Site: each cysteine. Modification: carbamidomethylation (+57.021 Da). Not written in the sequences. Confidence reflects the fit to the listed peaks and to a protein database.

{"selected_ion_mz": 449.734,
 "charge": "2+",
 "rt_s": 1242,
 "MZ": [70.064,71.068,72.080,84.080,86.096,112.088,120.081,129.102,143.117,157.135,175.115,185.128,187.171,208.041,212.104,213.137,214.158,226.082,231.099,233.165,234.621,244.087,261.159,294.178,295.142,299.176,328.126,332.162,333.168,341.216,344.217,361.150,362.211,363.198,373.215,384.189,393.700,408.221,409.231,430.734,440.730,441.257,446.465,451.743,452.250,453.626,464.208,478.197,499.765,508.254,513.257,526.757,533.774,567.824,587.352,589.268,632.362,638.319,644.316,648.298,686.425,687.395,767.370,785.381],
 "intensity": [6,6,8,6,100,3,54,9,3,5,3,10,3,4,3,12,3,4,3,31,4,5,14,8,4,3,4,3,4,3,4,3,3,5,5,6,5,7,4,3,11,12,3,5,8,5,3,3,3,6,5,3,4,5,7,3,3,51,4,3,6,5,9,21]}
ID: LFTENFK - almost certain, 98%
Elemental formula: C43H63N9O12 | Calculated mass: 897.4596 Da | Share of listed intensity explained: 59% | Bond coverage: 5 of 6 | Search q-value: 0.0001 | Protein match: Phosphoenolpyruvate carboxykinase (ATP) (pckA, A0ABR6V9A8) | Residues: 494-500 | Measured neutral mass: 897.453 Da | Order not fixed by the main ion series: F6-K7
Annotation: 294.178 (y2+), 408.221 (y3+), 638.319 (y5+), 785.381 (y6+), 261.159 (b2+), 362.211 (b3+), 129.102 (y1-H2O+), 767.370 (y6-H2O+), 384.189 (y6-H2O++), 233.165 (a2+), 440.730 (precursor-H2O++), 84.080 (K-NH3 immonium), 86.096 (L/I immonium), 120.081 (F immonium)

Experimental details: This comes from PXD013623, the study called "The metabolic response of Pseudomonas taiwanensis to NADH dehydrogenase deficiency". This sample is of Pseudomonas taiwanensis origin. The digesting enzyme was trypsin. Measurements were performed with 6550 iFunnel Q-TOF LC/MS as the instrument.